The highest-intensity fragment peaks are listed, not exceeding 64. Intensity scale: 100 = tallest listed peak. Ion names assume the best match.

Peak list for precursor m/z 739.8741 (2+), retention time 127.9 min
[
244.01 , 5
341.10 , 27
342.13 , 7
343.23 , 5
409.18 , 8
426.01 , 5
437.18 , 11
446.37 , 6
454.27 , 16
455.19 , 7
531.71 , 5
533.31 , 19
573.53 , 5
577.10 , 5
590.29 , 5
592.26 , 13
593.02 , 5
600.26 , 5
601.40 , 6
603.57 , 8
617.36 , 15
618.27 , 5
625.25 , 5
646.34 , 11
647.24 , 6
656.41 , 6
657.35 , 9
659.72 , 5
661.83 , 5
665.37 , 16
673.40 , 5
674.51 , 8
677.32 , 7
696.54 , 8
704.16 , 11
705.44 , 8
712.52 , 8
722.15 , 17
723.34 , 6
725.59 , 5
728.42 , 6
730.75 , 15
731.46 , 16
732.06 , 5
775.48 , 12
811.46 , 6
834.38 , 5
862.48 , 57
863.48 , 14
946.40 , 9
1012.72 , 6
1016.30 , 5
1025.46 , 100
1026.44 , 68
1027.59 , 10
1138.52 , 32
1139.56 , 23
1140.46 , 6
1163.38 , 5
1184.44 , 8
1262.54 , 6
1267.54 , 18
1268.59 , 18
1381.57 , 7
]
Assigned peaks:
mz,ion
341.10,b3
437.18,b4-17
446.37,y4
454.27,b4
533.31,y5
600.26,b5-17
617.36,b5
618.27,b5 M+1
646.34,y6
647.24,y6 M+1
704.16,b6
730.75,p-18^2+
775.48,y7
862.48,y8
863.48,y8 M+1
946.40,b8
1016.30,b9-17
1025.46,y9
1026.44,y9 M+1
1138.52,y10
1139.56,y10 M+1
1267.54,y11
1381.57,y12
Top candidate: PNEIYSEISEVAK
Confidence: very strong
Alternatives: nothing close
Error: +2.4 ppm; Bonds covered: 9 of 12; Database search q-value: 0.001; Precursor neutral mass: 1477.734 Da; Order not fixed by the main ion series: E10-K13

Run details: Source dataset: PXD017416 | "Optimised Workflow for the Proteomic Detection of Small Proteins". Conditions of this sample: organism: Bacillus subtilis; strain: 168 trp+; material: cells; extract: Arg-C digest; method: LTQ Orbitrap Elite, CID. Tandem mass spectra were obtained by CID. Fragment masses are of low resolution, good to about 0.5 m/z.